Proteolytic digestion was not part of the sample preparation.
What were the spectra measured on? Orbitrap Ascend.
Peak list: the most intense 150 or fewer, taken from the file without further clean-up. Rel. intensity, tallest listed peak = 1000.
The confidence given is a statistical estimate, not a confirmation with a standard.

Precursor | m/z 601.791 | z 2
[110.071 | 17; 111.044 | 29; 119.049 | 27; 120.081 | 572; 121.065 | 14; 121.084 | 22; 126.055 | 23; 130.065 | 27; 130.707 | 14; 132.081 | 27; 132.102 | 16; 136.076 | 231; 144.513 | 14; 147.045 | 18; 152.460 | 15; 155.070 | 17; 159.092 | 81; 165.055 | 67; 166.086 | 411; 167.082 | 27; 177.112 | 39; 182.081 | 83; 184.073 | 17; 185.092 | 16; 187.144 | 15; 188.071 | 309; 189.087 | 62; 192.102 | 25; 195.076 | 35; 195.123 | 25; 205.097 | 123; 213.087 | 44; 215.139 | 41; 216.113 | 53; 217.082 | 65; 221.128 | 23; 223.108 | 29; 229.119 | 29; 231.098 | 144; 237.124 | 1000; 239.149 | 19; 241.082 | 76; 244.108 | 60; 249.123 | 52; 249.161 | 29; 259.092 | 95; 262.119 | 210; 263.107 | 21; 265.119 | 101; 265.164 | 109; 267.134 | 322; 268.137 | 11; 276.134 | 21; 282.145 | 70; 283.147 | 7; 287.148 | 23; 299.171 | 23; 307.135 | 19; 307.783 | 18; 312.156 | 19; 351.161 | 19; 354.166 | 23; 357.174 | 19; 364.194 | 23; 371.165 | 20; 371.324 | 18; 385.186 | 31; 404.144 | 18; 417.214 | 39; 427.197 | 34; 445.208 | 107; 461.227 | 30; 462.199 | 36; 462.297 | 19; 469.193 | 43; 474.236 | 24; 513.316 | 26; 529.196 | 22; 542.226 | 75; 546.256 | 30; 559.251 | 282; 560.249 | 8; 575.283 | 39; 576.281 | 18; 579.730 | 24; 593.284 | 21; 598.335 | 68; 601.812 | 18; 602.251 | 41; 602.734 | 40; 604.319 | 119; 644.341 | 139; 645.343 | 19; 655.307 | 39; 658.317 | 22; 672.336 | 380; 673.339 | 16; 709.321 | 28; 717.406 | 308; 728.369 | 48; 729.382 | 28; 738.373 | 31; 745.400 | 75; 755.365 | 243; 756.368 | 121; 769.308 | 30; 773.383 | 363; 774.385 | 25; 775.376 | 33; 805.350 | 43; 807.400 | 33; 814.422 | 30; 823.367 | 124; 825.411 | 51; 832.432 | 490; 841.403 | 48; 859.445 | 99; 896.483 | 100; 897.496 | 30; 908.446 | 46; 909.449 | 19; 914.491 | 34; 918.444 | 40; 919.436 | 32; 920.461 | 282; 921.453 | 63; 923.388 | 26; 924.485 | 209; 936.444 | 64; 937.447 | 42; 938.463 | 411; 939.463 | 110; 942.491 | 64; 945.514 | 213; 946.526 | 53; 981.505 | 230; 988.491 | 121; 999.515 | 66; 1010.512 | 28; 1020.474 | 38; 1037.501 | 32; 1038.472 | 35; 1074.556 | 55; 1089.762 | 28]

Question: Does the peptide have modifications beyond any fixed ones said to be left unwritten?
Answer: None.

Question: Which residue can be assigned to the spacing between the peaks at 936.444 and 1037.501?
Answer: Peak-to-peak difference 101.057; matches threonine (T), residue mass 101.048.

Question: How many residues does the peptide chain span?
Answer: It contains 10 residues.

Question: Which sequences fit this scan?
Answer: TYPPSYNLTF, secure

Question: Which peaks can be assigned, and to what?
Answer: 237.124 = a2; 120.081 = immonium F; 938.463 = y8; 166.086 = y1; 672.336 = int(PPSYNL); 267.134 = y2; 920.461 = y8-H2O; 559.251 = int(PPSYN); 136.076 = immonium Y; 823.367 = b7; 939.463 = y8 isotope; 445.208 = int(YPPS); 265.119 = b2; 282.145 = int(PPS); 936.444 = b8; 249.123 = y2-H2O; 841.403 = y7; 908.446 = a8; 805.350 = b7-H2O; 937.447 = b8 isotope; 918.444 = b8-H2O; 575.283 = int(PSYNL); 1020.474 = b9-NH3; 462.199 = int(PSYN); 1037.501 = b9; 546.256 = b5; 709.321 = b6; 121.084 = immonium F isotope; 593.284 = parent-NH3++; 909.449 = a8 isotope; 576.281 = int(PSYNL) isotope; 673.339 = int(PPSYNL) isotope; 268.137 = y2 isotope; 283.147 = int(PPS) isotope
Apparently also in the isolation window: EEIDLRSVGW/2 at m/z 602.30, with 205.097 = y1; 259.092 = b2; 262.119 = y2; 604.319 = y5; 717.406 = y6; 832.432 = y7; 942.491 = b8; 945.514 = y8; 999.515 = b9; 1074.556 = y9